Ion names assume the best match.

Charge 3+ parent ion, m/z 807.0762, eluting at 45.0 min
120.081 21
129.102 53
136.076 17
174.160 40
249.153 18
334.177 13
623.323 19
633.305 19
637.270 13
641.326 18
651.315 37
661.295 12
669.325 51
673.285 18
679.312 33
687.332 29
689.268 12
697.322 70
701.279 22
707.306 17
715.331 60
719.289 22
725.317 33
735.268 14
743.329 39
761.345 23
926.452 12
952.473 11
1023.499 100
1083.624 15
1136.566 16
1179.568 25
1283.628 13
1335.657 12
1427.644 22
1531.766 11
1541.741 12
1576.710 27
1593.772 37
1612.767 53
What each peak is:
  120.081 imm F
  129.102 y1-18
  136.076 imm Y
  633.305 y11^2
  926.452 y8
  1023.499 y9
  1136.566 y10
  1283.628 b11
Likeliest peptide: LEHGDKVDIFEIPETGEYSIK
P(correct): 60%
Lower-ranked matches: none found

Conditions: Cleavage enzyme: trypsin.